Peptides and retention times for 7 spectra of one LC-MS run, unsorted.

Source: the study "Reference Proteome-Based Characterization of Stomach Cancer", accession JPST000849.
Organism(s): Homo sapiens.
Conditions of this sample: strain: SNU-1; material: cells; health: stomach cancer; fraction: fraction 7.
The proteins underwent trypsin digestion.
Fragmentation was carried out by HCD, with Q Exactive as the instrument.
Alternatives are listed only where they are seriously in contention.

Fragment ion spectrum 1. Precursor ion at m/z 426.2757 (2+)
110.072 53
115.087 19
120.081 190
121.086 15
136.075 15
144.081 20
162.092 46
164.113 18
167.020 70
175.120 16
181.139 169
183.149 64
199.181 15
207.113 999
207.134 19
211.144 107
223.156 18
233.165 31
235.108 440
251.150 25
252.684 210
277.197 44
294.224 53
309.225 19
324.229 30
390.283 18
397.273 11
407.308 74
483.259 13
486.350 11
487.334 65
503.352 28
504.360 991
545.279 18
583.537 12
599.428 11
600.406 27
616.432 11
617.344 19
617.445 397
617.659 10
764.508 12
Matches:
* SFLPLIR[Label:13C(6)], probability 85%
* SFIPLLR[Label:13C(6)], probability 5%
* SFLPILR[Label:13C(6)], probability 5%
I/L variants: identical fragment masses.
Interpreted peaks, taking the likeliest candidate:
ion	m/z
imm. F	120.081
imm. F isotope	121.086
y1-NH3	164.113
y1	181.139
internal-LP-CO	183.149
a2	207.113
internal-LP	211.144
b2	235.108
y4^2	252.684
y2-NH3	277.197
y2	294.224
y5^2	309.225
internal-LPL	324.229
y3-NH3	390.283
y3	407.308
y4-H2O	486.350
y4-NH3	487.334
y4	504.360
y5	617.445
y6	764.508
tR = 87.3 min

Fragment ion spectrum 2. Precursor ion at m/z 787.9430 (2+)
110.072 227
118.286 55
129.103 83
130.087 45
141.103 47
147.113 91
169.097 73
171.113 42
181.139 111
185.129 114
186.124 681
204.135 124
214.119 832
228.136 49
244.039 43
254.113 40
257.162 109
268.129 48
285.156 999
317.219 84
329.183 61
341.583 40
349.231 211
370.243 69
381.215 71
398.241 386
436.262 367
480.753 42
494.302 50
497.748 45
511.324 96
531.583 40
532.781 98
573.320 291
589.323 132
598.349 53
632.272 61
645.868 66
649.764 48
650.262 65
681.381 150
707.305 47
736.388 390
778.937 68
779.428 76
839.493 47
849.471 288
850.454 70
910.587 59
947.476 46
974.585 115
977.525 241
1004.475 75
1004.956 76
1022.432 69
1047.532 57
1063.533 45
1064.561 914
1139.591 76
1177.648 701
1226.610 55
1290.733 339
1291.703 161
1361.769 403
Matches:
* NVALLSQLYHSPAR[Label:13C(6)], probability 99%
Interpreted peaks:
ion	m/z
imm. H	110.072
internal-PA-CO	141.103
internal-PA	169.097
internal-VA	171.113
y1	181.139
internal-AL	185.129
a2	186.124
b2	214.119
a3	257.162
b3-NH3	268.129
b3	285.156
internal-LSQ	329.183
y3	349.231
a4	370.243
b4-NH3	381.215
b4	398.241
y4	436.262
y8-NH3^2	480.753
b5-NH3	494.302
b5	511.324
y9^2	532.781
y5	573.320
y10^2	589.323
b6	598.349
y11^2	645.868
y12^2	681.381
y6	736.388
precursor-H2O^2	778.937
precursor-NH3^2	779.428
b8	839.493
y7	849.471
y8	977.525
y9-NH3	1047.532
y9	1064.561
y10	1177.648
y11	1290.733
y12	1361.769
tR = 81.4 min

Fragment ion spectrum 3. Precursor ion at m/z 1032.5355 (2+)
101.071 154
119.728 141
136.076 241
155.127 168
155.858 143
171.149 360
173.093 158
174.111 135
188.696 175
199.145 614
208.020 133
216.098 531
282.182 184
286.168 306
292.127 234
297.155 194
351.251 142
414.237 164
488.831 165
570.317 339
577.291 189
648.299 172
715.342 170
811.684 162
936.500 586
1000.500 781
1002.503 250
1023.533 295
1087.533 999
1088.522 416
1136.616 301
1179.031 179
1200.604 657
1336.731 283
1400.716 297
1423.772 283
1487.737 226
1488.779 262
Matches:
* VVSQYSSLLSPM[Oxidation]SVNAVMK[Label:13C(6)15N(2)], probability 99%
Interpreted peaks:
ion	m/z
imm. Q	101.071
imm. Y	136.076
y1	155.127
a2	171.149
b2	199.145
internal-SQ	216.098
y2	286.168
internal-QY	292.127
b4	414.237
y5	570.317
b5	577.291
y9-CH4SO	936.500
y9	1000.500
precursor-H2O^2	1023.533
y10	1087.533
y11-CH4SO	1136.616
y11	1200.604
y13-CH4SO	1336.731
y13	1400.716
y14-CH4SO	1423.772
tR = 89.4 min

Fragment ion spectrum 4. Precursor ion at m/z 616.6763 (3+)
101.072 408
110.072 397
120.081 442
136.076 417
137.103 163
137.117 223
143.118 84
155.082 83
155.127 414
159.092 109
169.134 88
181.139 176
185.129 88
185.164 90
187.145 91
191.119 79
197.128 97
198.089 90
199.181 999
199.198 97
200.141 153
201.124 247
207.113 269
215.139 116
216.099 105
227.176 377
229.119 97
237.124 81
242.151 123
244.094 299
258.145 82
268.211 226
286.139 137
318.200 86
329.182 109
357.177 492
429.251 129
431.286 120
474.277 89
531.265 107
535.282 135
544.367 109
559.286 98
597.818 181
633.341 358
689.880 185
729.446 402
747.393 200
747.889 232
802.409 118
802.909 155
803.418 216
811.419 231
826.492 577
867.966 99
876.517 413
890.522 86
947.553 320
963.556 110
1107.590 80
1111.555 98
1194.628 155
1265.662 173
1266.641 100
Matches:
* ILQDIASGSHPFSQVLK[Label:13C(6)15N(2)], probability 99%
Interpreted peaks:
ion	m/z
imm. Q	101.072
imm. H	110.072
imm. F	120.081
y1-H2O	137.117
y1	155.127
internal-IA	185.129
internal-SQ-H2O	198.089
a2	199.181
internal-DI-CO	201.124
internal-SQ	216.099
b2	227.176
internal-DI	229.119
internal-LQ	242.151
internal-QD	244.094
y2	268.211
internal-IASG	329.182
internal-LQD	357.177
internal-PFSQV	559.286
y11^2	597.818
y12^2	633.341
y13^2	689.880
y6	729.446
y14^2	747.393
y14^2 isotope	747.889
y15-H2O^2	802.409
y15-NH3^2	802.909
y15-NH3^2 isotope	803.418
y15^2	811.419
y7	826.492
y16^2	867.966
y8	963.556
y10	1107.590
y11	1194.628
y12	1265.662
b12	1266.641
tR = 84.9 min

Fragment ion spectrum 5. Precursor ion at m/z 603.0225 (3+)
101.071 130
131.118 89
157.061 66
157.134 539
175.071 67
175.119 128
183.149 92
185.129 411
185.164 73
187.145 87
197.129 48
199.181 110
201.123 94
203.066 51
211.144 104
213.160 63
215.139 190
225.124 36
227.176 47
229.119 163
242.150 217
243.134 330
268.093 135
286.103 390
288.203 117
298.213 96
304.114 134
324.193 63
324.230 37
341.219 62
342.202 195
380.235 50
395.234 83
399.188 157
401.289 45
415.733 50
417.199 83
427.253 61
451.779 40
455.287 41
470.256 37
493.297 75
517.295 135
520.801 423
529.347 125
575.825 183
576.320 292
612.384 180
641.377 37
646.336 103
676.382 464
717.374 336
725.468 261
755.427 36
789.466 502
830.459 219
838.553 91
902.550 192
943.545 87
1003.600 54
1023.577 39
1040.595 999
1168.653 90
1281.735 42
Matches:
* ALIEVLQPLIAEHQAR[Label:13C(6)], probability 99%
Interpreted peaks:
ion	m/z
imm. Q	101.071
a2	157.134
internal-PL-CO	183.149
b2	185.129
internal-VL-CO	185.164
internal-LI-CO	199.181
internal-EV-CO	201.123
internal-PL	211.144
internal-VL	213.160
internal-IE-CO	215.139
internal-IE-H2O	225.124
internal-LI	227.176
internal-EV	229.119
internal-LQ	242.150
internal-IE	243.134
b3	298.213
internal-IEV-H2O	324.193
internal-PLI	324.230
internal-VLQ	341.219
internal-IEV	342.202
y3	380.235
y7^2	415.733
b4	427.253
internal-LIEV	455.287
y4	517.295
y9^2	520.801
y10-H2O^2	575.825
y10-NH3^2	576.320
y11^2	641.377
y5	646.336
y6	717.374
y13^2	755.427
y7	830.459
y8	943.545
y9-NH3	1023.577
y9	1040.595
y10	1168.653
y11	1281.735
tR = 92.4 min

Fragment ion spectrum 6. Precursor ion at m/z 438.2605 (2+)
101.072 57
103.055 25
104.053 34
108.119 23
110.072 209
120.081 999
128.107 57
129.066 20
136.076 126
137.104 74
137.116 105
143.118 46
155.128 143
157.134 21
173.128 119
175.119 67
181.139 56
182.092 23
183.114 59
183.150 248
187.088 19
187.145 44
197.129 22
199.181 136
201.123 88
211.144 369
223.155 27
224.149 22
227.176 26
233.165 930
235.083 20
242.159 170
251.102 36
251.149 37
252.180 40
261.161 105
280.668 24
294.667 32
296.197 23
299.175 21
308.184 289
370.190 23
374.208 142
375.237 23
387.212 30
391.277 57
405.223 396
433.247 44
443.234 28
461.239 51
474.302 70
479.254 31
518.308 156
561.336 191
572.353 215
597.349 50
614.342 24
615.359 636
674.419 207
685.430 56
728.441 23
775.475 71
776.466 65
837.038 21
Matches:
* FIPLYSK[Label:13C(6)15N(2)], probability 99%
Interpreted peaks:
ion	m/z
imm. F	120.081
imm. Y	136.076
y1-H2O	137.116
y1	155.128
internal-IP-CO	183.150
internal-IP	211.144
y2-H2O	224.149
a2	233.165
y2	242.159
internal-YS	251.102
b2	261.161
y5-H2O^2	299.175
y5^2	308.184
internal-PLY	374.208
y3-H2O	387.212
y3	405.223
internal-PLYS	461.239
y4	518.308
y5-H2O	597.349
y5	615.359
y6	728.441
tR = 56.0 min

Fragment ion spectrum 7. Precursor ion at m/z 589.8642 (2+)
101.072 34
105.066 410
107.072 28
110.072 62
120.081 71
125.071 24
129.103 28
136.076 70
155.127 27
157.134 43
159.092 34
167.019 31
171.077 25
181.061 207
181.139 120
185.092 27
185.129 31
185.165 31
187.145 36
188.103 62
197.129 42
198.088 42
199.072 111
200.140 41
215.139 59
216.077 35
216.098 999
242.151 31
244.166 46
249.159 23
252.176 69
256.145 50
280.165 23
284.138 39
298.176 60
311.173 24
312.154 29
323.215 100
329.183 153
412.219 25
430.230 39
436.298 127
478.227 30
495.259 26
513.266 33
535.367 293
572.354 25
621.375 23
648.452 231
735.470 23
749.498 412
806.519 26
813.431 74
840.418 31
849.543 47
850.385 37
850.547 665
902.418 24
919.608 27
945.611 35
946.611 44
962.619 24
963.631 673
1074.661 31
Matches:
* SQLTTIVLAAR[Label:13C(6)], probability 99%
Interpreted peaks:
ion	m/z
imm. Q	101.072
internal-LA-CO	157.134
y1	181.139
internal-LA	185.129
internal-LT-CO	187.145
a2	188.103
internal-LT-H2O	197.129
b2-H2O	198.088
b2-NH3	199.072
internal-LT	215.139
b2	216.098
internal-QL	242.151
y2	252.176
b3-H2O	311.173
b3-NH3	312.154
y3	323.215
b3	329.183
b4-H2O	412.219
b4	430.230
y4	436.298
b5-H2O	513.266
y5	535.367
y6	648.452
y7	749.498
y8	850.547
y9-NH3	946.611
y9	963.631
y10-NH3	1074.661
tR = 76.9 min